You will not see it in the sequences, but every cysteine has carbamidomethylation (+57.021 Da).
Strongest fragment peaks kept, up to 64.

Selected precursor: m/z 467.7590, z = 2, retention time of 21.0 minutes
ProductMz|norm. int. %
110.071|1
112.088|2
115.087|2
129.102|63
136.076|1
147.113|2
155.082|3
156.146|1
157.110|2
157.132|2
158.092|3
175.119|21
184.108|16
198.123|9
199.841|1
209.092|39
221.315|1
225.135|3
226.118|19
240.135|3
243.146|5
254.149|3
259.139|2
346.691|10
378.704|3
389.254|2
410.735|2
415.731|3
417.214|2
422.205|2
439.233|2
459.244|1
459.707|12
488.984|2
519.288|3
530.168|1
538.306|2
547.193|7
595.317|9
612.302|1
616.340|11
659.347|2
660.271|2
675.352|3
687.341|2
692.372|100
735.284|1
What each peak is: 112.09 (immonium R-17) | 136.08 (immonium Y) | 155.08 (internal PG) | 157.11 (y1-18) | 158.09 (y1-17) | 175.12 (y1) | 225.14 (b2-18) | 226.12 (b2-17) | 240.14 (b5-17^2) | 243.15 (b2) | 254.15 (internal PGV) | 259.14 (y2-17) | 346.69 (y6^2) | 410.74 (y7^2) | 417.21 (internal PGVY) | 422.21 (y3-17) | 439.23 (y3) | 459.24 (precursor-17^2) | 538.31 (y4) | 595.32 (y5) | 659.35 (b6) | 675.35 (y6-17) | 692.37 (y6)
Peptide: NKPGVYTR
Confidence: 99%
Modifications: none
Calculated mass: 933.5032 Da
Matched intensity: 52%
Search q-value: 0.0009
Observed mass: 933.503 Da
Stretches of unproven order: none

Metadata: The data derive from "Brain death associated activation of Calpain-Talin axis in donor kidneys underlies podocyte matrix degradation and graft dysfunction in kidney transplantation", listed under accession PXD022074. Sample organism: Homo sapiens. The sample: run type: fraction series; material: kidney cortex biopsy, pooled; fraction: gel slice 09. The proteins were cleaved with trypsin. The peptides were measured on Q Exactive HF.